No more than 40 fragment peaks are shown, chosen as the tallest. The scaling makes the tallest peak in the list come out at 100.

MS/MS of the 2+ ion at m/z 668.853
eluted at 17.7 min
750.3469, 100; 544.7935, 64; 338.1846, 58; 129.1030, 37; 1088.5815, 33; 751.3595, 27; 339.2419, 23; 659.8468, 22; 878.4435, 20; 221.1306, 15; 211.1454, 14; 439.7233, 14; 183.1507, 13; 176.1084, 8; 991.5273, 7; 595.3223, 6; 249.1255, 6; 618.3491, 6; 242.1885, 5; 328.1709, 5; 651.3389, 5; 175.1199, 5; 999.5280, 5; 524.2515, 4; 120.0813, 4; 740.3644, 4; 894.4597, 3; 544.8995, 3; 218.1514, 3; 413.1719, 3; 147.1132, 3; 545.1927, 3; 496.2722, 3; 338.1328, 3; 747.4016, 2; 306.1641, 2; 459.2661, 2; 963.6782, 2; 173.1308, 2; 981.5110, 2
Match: FTPLKPEADYR (99%)
Modifications: none
Formula: C62H93N15O18
Calculated monoisotopic mass: 1335.6823 Da
Bond coverage: 8 of 10
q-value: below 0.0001
Protein match: Multifunctional 2',3'-cyclic-nucleotide 2'-phosphodiesterase/5'-nucleotidase/3'-nucleotidase (C3Y92_01290, A0A4P6HHW5)
Position in protein: 468-478
Order not shown by the fragments: P6-E7, A8-D9
Annotation:
- 750.3469: y6
- 544.7935: y9 2+
- 338.1846: y2
- 1088.5815: y9
- 339.2419: int(PLK)
- 659.8468: parent-H2O 2+
- 878.4435: y7
- 221.1306: a2
- 211.1454: int(PL)
- 439.7233: y7 2+
- 183.1507: int(PL-CO)
- 991.5273: y8
- 595.3223: y10 2+
- 249.1255: b2
- 242.1885: int(LK)
- 328.1709: b3-H2O
- 175.1199: y1
- 999.5280: b9
- 524.2515: y4
- 120.0813: imm F
- 413.1719: int(PEAD)
- 496.2722: y8 2+
- 459.2661: b4
- 981.5110: b9-H2O

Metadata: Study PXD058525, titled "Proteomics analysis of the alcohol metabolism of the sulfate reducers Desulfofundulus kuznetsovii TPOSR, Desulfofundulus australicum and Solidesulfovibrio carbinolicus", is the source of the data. Conditions of this sample: material: cells; genotype: wild type; treatment: electron donor: ethanol; dose: 20 mM; medium: sulfate basal medium with cobalt and vitamin B12; time: mid-exponential phase. Digestion: trypsin. Spectra from Orbitrap Exploris 480, fragmentation method HCD.